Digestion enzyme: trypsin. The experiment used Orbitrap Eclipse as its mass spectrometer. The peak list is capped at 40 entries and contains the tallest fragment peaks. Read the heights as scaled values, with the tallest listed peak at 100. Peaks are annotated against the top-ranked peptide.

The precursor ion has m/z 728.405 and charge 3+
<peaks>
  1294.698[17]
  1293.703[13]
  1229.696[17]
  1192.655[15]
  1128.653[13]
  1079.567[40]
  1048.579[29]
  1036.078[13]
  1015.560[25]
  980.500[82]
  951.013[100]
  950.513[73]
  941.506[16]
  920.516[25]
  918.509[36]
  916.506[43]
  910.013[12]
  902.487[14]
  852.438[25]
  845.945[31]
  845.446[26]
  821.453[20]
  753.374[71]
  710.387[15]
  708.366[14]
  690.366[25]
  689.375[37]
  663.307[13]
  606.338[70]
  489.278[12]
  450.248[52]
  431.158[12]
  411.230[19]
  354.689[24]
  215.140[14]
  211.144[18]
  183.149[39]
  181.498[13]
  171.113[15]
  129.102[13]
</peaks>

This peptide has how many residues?
Number of residues: 22.

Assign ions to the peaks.
y4 (450.248), y6 (606.338), y7 (753.374), y8 (852.438), y10 (980.500), y11 (1079.567), y12 (1192.655), y13 (1293.703), y17(2+) (845.446), y19(2+) (950.513), b2 (171.113), y7-CH4SO (689.375), y10-CH4SO (916.506), y12-CH4SO (1128.653), y13-CH4SO (1229.696), y19-CH4SO(2+) (918.509), y19-H2O(2+) (941.506), int(LP-CO) (183.149), int(LP) (211.144), int(TL) (215.140), y17(2+) 13C (845.945), y19(2+) 13C (951.013), y13 13C (1294.698)

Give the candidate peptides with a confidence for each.
LGLPISATHTLVGAVM[Oxidation]GVGFAR
Estimated probability: 0.99